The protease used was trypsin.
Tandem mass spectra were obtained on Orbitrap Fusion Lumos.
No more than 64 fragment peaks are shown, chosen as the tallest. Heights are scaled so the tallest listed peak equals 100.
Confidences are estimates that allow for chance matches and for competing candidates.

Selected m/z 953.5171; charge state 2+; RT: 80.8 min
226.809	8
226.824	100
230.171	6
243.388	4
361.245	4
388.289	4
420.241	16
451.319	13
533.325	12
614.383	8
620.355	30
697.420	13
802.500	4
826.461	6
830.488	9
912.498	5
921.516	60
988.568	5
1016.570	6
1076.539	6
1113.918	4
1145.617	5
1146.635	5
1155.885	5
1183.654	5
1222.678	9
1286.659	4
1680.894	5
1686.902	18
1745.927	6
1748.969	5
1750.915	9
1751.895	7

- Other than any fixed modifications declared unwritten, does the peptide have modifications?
  Yes, the peptide is modified: a TMTpro tag on the N-terminus, oxidation on M8 and a TMTpro tag on K10.

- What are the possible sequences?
    (tmtpro)-DLSPLWEM(ox)YK(tmtpro): firm, 99%

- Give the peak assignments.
  420.24 (b1) | 451.32 (y1) | 533.33 (b2) | 614.38 (y2) | 620.36 (b3) | 697.42 (y3-CH4SO) | 802.50 (a5) | 826.46 (y4-CH4SO) | 830.49 (b5) | 921.52 (p-CH4SO++) | 1016.57 (b6) | 1076.54 (y5) | 1145.62 (b7) | 1222.68 (y7-CH4SO)

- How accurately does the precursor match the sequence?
  The calculated m/z comes out at 953.5174, for an error of -0.4 ppm.

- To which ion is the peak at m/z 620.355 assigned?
  m/z 620.355, ion b3, the first 3 residues (DLS), charge 1+.